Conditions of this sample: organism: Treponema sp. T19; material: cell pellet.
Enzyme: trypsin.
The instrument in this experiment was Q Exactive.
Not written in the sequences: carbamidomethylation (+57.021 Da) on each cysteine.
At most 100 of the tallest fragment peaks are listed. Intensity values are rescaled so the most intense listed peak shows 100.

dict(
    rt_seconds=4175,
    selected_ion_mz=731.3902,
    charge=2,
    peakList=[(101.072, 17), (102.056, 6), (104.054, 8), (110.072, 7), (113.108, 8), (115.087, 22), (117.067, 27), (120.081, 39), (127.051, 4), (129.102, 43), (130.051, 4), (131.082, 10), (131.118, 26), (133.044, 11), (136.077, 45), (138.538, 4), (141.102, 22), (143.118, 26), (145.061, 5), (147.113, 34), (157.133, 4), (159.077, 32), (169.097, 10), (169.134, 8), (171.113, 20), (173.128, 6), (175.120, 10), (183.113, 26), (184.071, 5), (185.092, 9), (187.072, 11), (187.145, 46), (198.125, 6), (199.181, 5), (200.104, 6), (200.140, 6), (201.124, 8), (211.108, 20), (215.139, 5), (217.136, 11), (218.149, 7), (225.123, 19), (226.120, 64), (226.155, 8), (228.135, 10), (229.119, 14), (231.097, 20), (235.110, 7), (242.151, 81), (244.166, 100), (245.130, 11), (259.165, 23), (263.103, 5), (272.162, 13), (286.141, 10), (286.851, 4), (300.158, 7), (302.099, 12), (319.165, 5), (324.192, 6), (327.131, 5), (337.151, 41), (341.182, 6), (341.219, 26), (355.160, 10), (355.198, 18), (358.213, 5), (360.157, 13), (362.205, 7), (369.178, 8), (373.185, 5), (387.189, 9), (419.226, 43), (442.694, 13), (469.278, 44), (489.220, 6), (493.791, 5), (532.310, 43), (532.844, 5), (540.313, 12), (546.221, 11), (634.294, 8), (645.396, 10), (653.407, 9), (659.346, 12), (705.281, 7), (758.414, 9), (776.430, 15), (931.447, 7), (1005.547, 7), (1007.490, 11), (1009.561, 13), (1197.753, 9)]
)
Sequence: TGLDADIMIIGSGAK - 0.99
Protein match: P83100 family protein (HMPREF9195_00864, A0AA87NV34); Precursor neutral mass: 1460.766 Da; Order not fixed by the main ion series: T1-G2, A5-I7, S12-G13
Fragment annotation: 147.113 [y1], 218.149 [y2], 362.205 [y4], 419.226 [y5], 532.310 [y6], 645.396 [y7], 776.430 [y8], 159.077 [b2], 272.162 [b3], 387.189 [b4], 129.102 [y1-H2O], 200.140 [y2-H2O], 201.124 [y2-NH3], 369.178 [b4-H2O], 131.082 [a2], 244.166 [a3], 286.141 [internal GLD], 300.158 [internal LDA], 302.099 [internal DAD], 104.054 [imm M]